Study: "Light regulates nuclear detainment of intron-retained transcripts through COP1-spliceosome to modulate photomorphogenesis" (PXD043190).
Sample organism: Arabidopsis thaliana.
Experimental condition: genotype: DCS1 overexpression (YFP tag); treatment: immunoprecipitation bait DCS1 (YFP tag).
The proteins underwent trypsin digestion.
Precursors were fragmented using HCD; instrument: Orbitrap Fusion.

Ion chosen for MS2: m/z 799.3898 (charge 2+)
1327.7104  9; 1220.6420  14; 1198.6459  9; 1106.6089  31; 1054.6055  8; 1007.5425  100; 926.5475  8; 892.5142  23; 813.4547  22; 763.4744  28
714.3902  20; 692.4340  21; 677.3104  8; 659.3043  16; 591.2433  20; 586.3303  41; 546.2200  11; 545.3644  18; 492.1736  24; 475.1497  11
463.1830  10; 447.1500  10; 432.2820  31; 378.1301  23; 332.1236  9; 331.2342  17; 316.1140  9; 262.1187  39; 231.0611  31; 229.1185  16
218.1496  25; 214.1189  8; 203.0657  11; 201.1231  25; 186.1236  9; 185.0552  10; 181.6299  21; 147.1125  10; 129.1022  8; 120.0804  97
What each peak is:
  147.1125 y1 +K
  218.1496 y2 +A
  331.2342 y3 +I
  432.2820 y4 +T
  545.3644 y5 +L
  692.4340 y6 +F
  763.4744 y7 +A
  892.5142 y8 +E
  1007.5425 y9 +D
  1106.6089 y10 +V
  1220.6420 y11 +N
  231.0611 b2 +DD
  378.1301 b3 +F
  492.1736 b4 +N
  591.2433 b5 +V
  129.1022 y1-H2O
  201.1231 y2-NH3
  475.1497 b4-NH3
  203.0657 a2
  186.1236 NV-CO internal
  214.1189 NV internal
  262.1187 FN internal
  316.1140 DEA internal
  463.1830 DEAF internal
  120.0804 F immonium
Shortlist:
1. DDFNVDEAFLTIAK: 0.99
Modified residues: none
Formula: C72H108N16O25
Precursor mass error: -1.3 ppm
Intensity explained: 75%
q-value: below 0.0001
Neutral mass: 1596.765 Da
Order not fixed by the main ion series: none